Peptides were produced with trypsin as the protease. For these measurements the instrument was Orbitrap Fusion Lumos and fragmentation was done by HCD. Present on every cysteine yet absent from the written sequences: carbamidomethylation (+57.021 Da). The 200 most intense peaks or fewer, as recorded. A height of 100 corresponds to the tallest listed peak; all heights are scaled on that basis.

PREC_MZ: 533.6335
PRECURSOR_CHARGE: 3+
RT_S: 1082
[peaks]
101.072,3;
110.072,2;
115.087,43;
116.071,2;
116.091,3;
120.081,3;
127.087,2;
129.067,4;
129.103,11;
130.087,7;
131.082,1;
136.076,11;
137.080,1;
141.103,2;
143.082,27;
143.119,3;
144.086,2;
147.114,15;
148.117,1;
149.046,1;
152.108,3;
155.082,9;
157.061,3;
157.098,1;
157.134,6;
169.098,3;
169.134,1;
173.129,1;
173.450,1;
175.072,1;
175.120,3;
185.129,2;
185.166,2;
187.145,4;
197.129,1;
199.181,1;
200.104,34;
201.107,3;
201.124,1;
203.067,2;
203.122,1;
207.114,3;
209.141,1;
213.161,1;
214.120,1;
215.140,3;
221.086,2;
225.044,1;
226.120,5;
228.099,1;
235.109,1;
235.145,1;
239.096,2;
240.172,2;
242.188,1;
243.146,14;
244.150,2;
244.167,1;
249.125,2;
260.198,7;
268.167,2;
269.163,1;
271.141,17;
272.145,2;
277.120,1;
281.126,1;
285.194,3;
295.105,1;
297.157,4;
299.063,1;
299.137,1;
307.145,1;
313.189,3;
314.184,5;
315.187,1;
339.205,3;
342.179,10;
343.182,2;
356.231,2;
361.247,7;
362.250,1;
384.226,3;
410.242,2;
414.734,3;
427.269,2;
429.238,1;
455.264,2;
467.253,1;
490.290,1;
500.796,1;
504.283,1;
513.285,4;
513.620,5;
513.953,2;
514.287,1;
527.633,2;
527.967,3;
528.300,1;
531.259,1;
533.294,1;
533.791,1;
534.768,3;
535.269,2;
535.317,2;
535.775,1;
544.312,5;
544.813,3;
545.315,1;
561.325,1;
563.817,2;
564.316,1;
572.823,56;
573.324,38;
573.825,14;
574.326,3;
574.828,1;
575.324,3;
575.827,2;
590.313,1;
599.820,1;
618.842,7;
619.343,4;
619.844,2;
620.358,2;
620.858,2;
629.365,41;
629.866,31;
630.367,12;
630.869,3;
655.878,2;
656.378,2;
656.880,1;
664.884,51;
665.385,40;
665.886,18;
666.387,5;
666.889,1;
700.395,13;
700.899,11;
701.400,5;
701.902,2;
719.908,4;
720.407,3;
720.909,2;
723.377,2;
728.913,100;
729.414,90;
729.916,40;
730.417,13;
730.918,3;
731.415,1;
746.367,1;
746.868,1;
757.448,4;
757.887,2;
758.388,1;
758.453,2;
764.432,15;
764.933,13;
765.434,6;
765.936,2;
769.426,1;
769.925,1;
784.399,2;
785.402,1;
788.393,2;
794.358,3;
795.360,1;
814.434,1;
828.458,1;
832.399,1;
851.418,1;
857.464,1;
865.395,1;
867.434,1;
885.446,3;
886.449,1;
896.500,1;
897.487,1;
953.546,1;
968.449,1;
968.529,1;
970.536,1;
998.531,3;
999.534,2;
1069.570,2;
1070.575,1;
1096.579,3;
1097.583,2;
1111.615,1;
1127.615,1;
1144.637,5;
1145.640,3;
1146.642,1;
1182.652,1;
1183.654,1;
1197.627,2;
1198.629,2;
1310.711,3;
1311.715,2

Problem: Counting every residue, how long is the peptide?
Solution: Residue count: 17.

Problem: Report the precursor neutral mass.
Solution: Neutral mass: 1597.879 Da; formula: (m/z − 1.00728) × 3.

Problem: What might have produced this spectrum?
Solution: AAGAAIGSSRPVAETLK, probability 0.99

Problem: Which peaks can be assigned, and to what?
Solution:
101.07: int AG-CO
115.09: a(2)+
116.09: a(2)+ M+1
129.07: int AG
129.10: y(1)-H2O+
130.09: y(1)-NH3+
143.08: b(2)+
144.09: b(2)+ M+1
147.11: y(1)+
148.12: y(1)+ M+1
157.06: int SS-H2O
157.13: int AI-CO
169.13: int PV-CO
175.07: int SS
185.13: int AI
187.15: int TL-CO
197.13: int PV
200.10: b(3)+
201.11: b(3)+ M+1
215.14: int TL
242.19: y(2)-H2O+
243.15: a(4)+
244.15: a(4)+ M+1
260.20: y(2)+
268.17: int PVA
271.14: b(4)+
272.15: b(4)+ M+1
313.19: int GAAI
314.18: a(5)+
315.19: a(5)+ M+1
342.18: b(5)+
343.18: b(5)+ M+1
361.25: y(3)+
362.25: y(3)+ M+1
427.27: a(6)+
455.26: b(6)+
490.29: y(4)+
500.80: y(9)++
527.63: p-H2O+++
527.97: p-H2O+++ M+1
528.30: p-H2O+++ M+2
544.31: y(10)++
544.81: y(10)++ M+1
545.32: y(10)++ M+2
561.33: y(5)+
563.82: y(11)-H2O++
564.32: y(11)-H2O++ M+1
572.82: y(11)++
573.32: y(11)++ M+1
573.83: y(11)++ M+2
574.33: y(11)++ M+3
620.36: y(12)-H2O++
620.86: y(12)-H2O++ M+1
629.37: y(12)++
629.87: y(12)++ M+1
630.37: y(12)++ M+2
630.87: y(12)++ M+3
655.88: y(13)-H2O++
656.38: y(13)-H2O++ M+1
656.88: y(13)-H2O++ M+2
664.88: y(13)++
665.39: y(13)++ M+1
665.89: y(13)++ M+2
666.39: y(13)++ M+3
700.40: y(14)++
700.90: y(14)++ M+1
701.40: y(14)++ M+2
701.90: y(14)++ M+3
719.91: y(15)-H2O++
720.41: y(15)-H2O++ M+1
720.91: y(15)-H2O++ M+2
728.91: y(15)++
729.41: y(15)++ M+1
729.92: y(15)++ M+2
730.42: y(15)++ M+3
757.45: y(7)+
758.45: y(7)+ M+1
764.43: y(16)++
764.93: y(16)++ M+1
765.43: y(16)++ M+2
765.94: y(16)++ M+3
1127.62: y(11)-NH3+
1144.64: y(11)+
1145.64: y(11)+ M+1
1146.64: y(11)+ M+2

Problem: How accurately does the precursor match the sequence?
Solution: Calculation gives m/z 533.6335, hence an error of -0.1 ppm.

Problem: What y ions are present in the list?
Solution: y1, y2, y3, y4, y5, y7, y9, y10, y11, y12, y13, y14, y15 and y16.